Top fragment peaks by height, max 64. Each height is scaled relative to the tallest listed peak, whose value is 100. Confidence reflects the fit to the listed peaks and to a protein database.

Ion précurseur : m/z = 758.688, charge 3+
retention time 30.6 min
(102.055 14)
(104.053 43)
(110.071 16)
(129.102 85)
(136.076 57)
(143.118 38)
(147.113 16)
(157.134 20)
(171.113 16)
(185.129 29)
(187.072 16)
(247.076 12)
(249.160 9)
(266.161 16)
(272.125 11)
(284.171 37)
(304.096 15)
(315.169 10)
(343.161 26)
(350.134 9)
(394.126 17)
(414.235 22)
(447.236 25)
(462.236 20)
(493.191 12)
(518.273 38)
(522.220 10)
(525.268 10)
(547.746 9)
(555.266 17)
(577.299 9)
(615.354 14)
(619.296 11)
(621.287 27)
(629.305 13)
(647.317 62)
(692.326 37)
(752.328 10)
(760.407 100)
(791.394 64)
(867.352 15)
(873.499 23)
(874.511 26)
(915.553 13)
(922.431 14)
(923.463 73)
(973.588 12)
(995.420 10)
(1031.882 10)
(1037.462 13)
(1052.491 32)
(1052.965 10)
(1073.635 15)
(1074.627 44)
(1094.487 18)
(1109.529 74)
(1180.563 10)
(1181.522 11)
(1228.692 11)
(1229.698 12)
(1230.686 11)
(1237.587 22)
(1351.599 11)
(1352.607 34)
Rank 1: AVKDYDVMDGAGEYLEAYHK (confidence 99%)
Mods: none
Elemental formula: C101H148N24O34S
Explained intensity: 72%
Backbone bonds with an ion: 16 of 19
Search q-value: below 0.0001
Annotation:
760.41: y6
129.10: y1-H2O
1109.53: y9
923.46: y7
791.39: b7
647.32: y5
136.08: Imm-Y
104.05: Imm-M
518.27: y4
143.12: a2
692.33: b6
284.17: y2
1352.61: y12
447.24: y3
414.24: b4
1237.59: y11
462.24: y7 2+
1094.49: b10
555.27: y9 2+
394.13: int(DYD)
110.07: Imm-H
147.11: y1
266.16: y2-H2O
171.11: b2
187.07: int(GE)
304.10: int(MDG)
102.06: Imm-E
922.43: b8
629.31: y5-H2O
1037.46: b9
493.19: int(DYDV)
247.08: int(MD)
619.30: y11 2+
1180.56: y10
522.22: int(KDYD)
577.30: b5
547.75: b10 2+
350.13: int(GEY)

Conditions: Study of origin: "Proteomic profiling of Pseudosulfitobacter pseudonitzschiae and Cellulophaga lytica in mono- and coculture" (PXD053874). The study covers Cellulophaga lytica and Pseudosulfitobacter pseudonitzschiae. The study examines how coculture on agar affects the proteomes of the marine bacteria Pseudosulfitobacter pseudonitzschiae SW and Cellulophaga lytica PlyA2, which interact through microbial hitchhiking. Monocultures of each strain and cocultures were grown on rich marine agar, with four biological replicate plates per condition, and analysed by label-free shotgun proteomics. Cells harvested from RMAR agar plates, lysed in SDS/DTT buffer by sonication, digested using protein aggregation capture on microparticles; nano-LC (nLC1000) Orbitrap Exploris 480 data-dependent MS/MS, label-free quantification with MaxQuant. The sample: material: cells from agar colonies; medium: RMAR agar (1.2% agar). Protease used: trypsin. Fragment spectra were generated by HCD and measured on Orbitrap Exploris 480.